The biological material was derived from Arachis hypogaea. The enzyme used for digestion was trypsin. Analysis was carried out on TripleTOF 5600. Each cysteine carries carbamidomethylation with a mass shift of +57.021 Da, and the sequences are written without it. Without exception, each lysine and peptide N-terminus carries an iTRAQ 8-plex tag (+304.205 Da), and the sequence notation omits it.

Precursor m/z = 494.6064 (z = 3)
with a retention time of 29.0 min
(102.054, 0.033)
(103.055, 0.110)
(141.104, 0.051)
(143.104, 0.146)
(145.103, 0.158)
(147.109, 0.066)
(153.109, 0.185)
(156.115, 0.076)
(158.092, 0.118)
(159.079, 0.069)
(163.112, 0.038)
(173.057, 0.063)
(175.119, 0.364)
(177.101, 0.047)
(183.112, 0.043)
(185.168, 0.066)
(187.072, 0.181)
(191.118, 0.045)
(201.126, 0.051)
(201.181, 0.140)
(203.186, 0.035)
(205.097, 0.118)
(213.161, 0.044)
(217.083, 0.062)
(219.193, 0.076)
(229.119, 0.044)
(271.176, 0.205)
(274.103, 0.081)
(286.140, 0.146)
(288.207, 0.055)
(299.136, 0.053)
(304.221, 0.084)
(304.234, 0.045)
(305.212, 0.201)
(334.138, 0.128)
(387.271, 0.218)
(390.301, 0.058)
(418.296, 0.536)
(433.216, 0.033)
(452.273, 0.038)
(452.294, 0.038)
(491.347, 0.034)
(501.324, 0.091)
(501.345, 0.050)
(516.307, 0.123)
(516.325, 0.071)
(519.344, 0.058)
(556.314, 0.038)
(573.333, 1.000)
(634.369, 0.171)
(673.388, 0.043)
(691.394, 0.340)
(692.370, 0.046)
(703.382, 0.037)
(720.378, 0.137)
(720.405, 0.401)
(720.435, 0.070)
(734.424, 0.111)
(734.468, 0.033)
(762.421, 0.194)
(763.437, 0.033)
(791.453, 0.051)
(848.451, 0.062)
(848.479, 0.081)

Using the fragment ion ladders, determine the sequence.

With m/z 494.6064 and charge 3+, the precursor has a neutral mass of 1480.797 Da.

Starting from water plus a proton (19.018), the y series reads from the C-terminus:
y1 175.119: +156.101 = R
y2 288.207: +113.088 = L/I
y3 387.271: +99.064 = V
y4 516.307: +129.036 = E
y5 573.333: +57.026 = G
y6 720.405: +147.072 = F
y7 791.453: +71.048 = A
Gap between the last y ion and the whole peptide (MH+): 690.35 = an unresolved gap

For the b series, read from the N-terminus and start from a proton (1.007):
b1 418.296: +417.289 = L/I with the terminal +304.21
b2 519.344: +101.048 = T
b3 634.369: +115.025 = D
b4 691.394: +57.025 = G
b5 762.421: +71.027 = A

Match: LTDGAFGEVLR, calculated mass 1480.819 Da. Caveat: nothing in these steps tells L from I.

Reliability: 99%
Assignments:
immonium E	102.054
y1-NH3	158.092
internal DG	173.057
y1	175.119
internal FG-CO	177.101
internal GE	187.072
internal FG	205.097
internal VL	213.161
internal TD	217.083
internal EV	229.119
y2-NH3	271.176
internal TDG	274.103
internal GEV	286.140
y2	288.207
intact tag	305.212
internal FGE	334.138
y3	387.271
a1	390.301
b1	418.296
a2	491.347
y4	516.307
b2	519.344
y5-NH3	556.314
y5	573.333
b3	634.369
b4-H2O	673.388
b4	691.394
y6-NH3	703.382
y6	720.405
b5	762.421
y7	791.453
y8	848.451